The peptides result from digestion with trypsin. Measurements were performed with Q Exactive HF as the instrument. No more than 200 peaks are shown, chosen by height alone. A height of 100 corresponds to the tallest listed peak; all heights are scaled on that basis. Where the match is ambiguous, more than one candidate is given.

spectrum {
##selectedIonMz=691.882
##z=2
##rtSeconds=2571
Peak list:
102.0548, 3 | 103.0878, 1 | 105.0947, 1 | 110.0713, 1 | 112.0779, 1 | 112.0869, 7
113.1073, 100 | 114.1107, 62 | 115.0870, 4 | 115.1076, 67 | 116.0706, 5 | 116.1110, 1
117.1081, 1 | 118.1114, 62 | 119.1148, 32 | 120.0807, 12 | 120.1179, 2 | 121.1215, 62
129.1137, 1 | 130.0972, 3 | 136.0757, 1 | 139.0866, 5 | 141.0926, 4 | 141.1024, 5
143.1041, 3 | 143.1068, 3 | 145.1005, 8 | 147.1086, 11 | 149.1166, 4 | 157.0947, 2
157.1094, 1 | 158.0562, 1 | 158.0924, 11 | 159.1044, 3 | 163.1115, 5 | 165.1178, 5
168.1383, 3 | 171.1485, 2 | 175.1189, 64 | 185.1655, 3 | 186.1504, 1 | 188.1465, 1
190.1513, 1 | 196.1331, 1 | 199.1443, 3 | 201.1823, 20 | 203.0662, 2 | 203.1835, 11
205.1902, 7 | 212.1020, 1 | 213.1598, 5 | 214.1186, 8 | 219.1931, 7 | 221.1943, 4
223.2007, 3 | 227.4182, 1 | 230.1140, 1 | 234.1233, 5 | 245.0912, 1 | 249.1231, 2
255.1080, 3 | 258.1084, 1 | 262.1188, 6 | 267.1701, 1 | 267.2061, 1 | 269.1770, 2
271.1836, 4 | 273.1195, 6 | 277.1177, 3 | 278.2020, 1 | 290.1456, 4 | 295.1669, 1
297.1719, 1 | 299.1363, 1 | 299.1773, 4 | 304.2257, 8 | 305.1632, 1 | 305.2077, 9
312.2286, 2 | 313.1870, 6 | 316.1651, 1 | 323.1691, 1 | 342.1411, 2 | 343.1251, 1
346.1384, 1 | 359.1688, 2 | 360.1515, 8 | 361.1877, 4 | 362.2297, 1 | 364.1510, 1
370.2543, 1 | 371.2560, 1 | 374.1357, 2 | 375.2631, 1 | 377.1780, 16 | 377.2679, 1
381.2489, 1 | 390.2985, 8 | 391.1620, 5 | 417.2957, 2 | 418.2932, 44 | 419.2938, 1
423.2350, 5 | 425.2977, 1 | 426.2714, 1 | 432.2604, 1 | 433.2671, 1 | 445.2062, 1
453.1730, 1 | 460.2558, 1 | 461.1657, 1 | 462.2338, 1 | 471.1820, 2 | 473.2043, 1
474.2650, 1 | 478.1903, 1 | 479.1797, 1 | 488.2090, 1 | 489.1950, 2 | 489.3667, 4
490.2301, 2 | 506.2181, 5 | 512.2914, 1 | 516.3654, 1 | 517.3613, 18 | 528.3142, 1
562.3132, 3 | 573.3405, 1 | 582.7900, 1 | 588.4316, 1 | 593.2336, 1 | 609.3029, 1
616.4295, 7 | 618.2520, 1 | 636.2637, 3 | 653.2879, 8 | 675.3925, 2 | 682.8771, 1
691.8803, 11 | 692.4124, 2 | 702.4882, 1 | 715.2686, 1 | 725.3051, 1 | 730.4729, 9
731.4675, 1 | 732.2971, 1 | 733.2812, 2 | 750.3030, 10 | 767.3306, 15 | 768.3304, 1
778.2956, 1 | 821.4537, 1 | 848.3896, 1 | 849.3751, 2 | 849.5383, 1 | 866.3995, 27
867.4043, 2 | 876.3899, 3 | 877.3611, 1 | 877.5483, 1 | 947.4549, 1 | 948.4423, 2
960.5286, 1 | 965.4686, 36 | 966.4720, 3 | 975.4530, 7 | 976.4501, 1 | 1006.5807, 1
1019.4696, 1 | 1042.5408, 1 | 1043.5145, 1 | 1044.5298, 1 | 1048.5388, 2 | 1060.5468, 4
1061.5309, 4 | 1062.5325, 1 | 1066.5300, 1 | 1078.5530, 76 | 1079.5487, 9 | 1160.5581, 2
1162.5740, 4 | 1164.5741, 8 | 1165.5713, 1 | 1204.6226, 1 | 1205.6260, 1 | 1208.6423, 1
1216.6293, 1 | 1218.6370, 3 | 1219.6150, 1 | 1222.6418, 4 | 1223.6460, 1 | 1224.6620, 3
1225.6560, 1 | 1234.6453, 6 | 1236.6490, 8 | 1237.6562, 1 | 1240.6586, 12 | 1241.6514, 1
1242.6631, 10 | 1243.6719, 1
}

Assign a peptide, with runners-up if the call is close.
1) [+304.2054]-LVVNFESDR - 99%

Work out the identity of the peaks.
{"113.1073": "reporter ion", "115.1076": "reporter ion", "175.1189": "y1", "118.1114": "reporter ion", "114.1107": "reporter ion", "121.1215": "reporter ion", "418.2932": "b1", "965.4686": "y8", "119.1148": "reporter ion", "866.3995": "y7", "517.3613": "b2", "377.1780": "y3", "767.3306": "y6", "691.8803": "prec^2", "158.0924": "y1-NH3", "750.3030": "y6-NH3", "730.4729": "b4", "214.1186": "VN internal", "390.2985": "a1", "653.2879": "y5", "360.1515": "y3-NH3", "112.0869": "immonium R-NH3", "616.4295": "b3", "262.1188": "NF internal", "313.1870": "VVN internal", "273.1195": "y2-NH3", "391.1620": "NFE internal", "506.2181": "y4", "234.1233": "NF-CO internal", "489.3667": "a2", "290.1456": "y2", "361.1877": "VNF internal", "102.0548": "immonium E", "966.4720": "y8+i", "636.2637": "y5-NH3", "277.1177": "FE internal", "199.1443": "VV internal", "849.3751": "y7-NH3", "489.1950": "y4-NH3", "171.1485": "VV-CO internal", "203.0662": "SD internal", "867.4043": "y7+i", "490.2301": "VNFE internal", "359.1688": "y3-H2O", "120.1179": "reporter ion", "249.1231": "FE-CO internal", "948.4423": "y8-NH3", "877.5483": "b5", "947.4549": "y8-H2O", "588.4316": "a3", "478.1903": "NFES internal", "364.1510": "FES internal", "157.1094": "y1-H2O", "460.2558": "VVNF internal", "1208.6423": "b8", "479.1797": "FESD internal", "848.3896": "y7-H2O", "488.2090": "y4-H2O", "1006.5807": "b6", "117.1081": "reporter ion", "116.1110": "reporter ion", "768.3304": "y6+i", "346.1384": "FES-H2O internal", "129.1137": "immonium R", "419.2938": "b1+i", "682.8771": "prec-H2O^2"}
Another precursor seems to contribute: [+304.2054]-GAEIVADTFR [z=2] - y3 423.2350, b2 433.2671, b3 562.3132, b4 675.3925, y7 821.4537, b7 960.5286